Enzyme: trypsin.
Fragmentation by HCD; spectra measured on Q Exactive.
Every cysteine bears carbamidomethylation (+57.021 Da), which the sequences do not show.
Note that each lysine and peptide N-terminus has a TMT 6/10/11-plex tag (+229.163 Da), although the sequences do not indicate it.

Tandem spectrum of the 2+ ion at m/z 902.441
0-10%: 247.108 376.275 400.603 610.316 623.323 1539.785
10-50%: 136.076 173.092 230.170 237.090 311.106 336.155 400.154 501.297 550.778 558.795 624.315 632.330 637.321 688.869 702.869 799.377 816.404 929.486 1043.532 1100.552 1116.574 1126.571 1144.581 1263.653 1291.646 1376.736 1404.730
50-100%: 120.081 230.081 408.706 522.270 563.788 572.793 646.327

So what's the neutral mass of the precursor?
Taking the proton mass 1.00728 off the m/z and then multiplying by 2 gives 1802.867 Da.

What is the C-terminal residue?
Alanine, written A.

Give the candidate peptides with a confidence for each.
RDEADINTFIYM[+15.9949]A
Probability: 0.99

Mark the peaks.
120.081,F immonium
136.076,Y immonium
173.092,y2-64
230.170,tag ion
237.090,y2
311.106,int YM[+15.9949]
336.155,y3-64
400.154,y3
501.297,b2
522.270,b7^2
563.788,b8-18^2
572.793,b8^2
637.321,b9-18^2
646.327,b9^2
702.869,b10^2
799.377,b5-17
816.404,b5
929.486,b6
1043.532,b7
1126.571,b8-18
1144.581,b8
1263.653,a9
1291.646,b9
1376.736,a10
1404.730,b10

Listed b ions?
b2, b5, b6, b7, b8, b9 and b10.

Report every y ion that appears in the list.
y2 and y3.

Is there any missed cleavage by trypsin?
1 (after R1).